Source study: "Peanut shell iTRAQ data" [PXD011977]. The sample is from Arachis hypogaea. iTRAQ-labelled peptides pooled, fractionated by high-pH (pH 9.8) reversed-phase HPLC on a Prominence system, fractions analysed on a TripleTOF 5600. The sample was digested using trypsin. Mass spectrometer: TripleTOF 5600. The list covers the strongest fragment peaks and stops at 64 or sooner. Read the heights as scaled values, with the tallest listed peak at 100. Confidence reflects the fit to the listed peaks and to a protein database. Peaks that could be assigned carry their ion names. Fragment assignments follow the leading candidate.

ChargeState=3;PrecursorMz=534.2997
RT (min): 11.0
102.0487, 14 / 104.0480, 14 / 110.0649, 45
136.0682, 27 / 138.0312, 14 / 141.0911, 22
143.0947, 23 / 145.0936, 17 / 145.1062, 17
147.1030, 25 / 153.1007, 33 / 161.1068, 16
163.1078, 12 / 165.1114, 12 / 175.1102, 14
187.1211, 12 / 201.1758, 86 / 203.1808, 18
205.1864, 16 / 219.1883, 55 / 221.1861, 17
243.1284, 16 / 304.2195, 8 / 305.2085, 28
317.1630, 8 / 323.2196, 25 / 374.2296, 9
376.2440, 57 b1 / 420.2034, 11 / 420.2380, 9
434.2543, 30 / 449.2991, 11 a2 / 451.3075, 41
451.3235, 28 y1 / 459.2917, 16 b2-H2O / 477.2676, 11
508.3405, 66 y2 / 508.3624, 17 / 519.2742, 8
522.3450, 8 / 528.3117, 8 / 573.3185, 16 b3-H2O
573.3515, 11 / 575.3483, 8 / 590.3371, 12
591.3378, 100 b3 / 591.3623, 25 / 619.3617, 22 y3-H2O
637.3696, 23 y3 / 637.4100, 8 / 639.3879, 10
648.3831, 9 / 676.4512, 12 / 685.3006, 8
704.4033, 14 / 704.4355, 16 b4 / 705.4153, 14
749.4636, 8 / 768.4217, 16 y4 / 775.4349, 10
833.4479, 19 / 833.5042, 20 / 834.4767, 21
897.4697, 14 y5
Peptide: [iTRAQ8plex]-ATNLEMEGK[iTRAQ8plex] (prob. 0.99)
Mods: an iTRAQ 8-plex tag on the N-terminus and an iTRAQ 8-plex tag on K9 | Matched intensity: 29% | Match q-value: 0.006 | Protein's organism: Arachis hypogaea | Precursor neutral mass: 1599.877 Da | Residues whose order the peaks leave open: T2-N3